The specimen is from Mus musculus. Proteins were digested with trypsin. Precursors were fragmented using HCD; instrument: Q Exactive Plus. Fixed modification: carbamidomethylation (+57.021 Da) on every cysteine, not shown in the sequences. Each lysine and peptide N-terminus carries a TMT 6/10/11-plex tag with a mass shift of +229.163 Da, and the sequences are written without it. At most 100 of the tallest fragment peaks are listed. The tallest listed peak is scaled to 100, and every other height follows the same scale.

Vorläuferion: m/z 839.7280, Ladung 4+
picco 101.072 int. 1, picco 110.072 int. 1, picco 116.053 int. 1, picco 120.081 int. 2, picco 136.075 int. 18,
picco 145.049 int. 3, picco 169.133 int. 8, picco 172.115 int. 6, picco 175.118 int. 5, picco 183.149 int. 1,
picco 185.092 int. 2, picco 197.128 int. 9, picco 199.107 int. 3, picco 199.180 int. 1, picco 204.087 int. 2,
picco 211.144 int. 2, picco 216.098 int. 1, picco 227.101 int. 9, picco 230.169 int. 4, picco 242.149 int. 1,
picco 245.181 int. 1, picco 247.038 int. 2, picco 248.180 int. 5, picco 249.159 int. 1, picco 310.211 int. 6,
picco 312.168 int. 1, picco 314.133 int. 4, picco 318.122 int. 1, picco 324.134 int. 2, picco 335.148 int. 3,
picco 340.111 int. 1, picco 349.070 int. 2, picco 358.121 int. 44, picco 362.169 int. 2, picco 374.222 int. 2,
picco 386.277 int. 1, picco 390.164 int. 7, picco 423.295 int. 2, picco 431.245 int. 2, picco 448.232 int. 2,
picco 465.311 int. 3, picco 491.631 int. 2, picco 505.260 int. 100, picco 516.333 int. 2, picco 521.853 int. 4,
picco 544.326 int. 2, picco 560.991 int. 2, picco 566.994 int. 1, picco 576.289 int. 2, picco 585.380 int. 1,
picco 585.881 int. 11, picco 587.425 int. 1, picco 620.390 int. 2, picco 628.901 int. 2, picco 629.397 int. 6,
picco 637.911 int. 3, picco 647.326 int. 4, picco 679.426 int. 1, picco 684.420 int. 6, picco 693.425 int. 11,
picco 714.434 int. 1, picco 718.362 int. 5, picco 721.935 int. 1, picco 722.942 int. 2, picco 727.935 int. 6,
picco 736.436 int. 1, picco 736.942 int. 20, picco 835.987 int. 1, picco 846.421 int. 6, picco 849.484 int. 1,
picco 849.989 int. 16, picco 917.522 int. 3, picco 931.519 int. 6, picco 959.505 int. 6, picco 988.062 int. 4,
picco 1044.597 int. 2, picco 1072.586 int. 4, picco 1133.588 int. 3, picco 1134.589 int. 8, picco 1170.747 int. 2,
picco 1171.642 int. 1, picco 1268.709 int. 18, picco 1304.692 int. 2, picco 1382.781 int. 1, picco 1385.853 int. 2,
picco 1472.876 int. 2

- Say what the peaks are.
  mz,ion
175.118,y1 +R
335.148,y2 +C
448.232,y3 +L
576.289,y4 +Q
647.326,y5 +A
718.362,y6 +A
846.421,y7 +Q
959.505,y8 +I
1072.586,y9 +L
1268.709,y11 +PV
587.425,b1 +K
386.277,b3^2 +IA
465.311,b5^2 +AS
521.853,b6^2 +L
1170.747,b7 +Q
585.881,b7^2
629.397,b8^2 +S
1385.853,b9 +Q
693.425,b9^2
1472.876,b10 +S
736.942,b10^2
849.989,b12^2 +PE
931.519,b13^2 +Y
988.062,b14^2 +L
1044.597,b15^2 +L
318.122,y2-NH3
620.390,b8-H2O^2
684.420,b9-H2O^2
727.935,b10-H2O^2
310.211,int(LPV)
314.133,int(SPE)
390.164,int(PEY)
423.295,int(LLPV)
101.072,imm(Q)
136.075,imm(Y)
230.169,whole tag

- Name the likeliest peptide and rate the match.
  KIAASLQSQSPEYLLPVLIQAAQLCR
Conf.: 0.99
Other candidates: -

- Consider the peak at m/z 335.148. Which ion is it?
  Peak m/z 335.148 -> y2: the last 2 residues (CR), charge 1+.